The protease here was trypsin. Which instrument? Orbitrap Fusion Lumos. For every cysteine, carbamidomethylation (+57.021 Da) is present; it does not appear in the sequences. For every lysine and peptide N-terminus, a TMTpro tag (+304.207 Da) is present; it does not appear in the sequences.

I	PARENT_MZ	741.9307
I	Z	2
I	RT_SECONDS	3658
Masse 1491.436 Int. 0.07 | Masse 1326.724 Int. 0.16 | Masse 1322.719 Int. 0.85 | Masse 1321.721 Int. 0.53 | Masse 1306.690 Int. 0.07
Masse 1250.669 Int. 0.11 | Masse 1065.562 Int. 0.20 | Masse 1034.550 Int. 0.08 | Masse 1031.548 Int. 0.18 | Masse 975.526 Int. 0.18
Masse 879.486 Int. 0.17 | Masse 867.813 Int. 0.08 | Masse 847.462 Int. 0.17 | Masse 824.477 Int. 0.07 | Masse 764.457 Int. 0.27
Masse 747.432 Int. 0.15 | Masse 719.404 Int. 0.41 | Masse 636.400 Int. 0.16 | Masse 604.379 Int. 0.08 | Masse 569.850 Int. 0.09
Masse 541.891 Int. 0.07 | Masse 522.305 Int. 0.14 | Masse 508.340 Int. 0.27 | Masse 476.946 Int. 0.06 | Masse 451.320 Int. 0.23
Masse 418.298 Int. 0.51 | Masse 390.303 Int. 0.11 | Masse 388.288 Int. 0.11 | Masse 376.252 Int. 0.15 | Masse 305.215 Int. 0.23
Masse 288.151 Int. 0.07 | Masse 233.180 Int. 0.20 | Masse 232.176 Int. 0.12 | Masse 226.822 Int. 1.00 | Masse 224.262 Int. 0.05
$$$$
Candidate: LWDQQGK
Reliability: likely
Not ruled out: IWDQQGK [long shot]
The I/L forms fit the peaks equally well.
Neutral mass: 1481.847 Da
Ion assignments, taking the likeliest candidate: cleaved tag (305.215) | a1 (390.303) | b1 (418.298) | y1 (451.320) | y2 (508.340) | b2 (604.379) | y3 (636.400) | b3 (719.404) | y4-NH3 (747.432) | y4 (764.457) | b4 (847.462) | y5 (879.486) | b5 (975.526) | y6 (1065.562)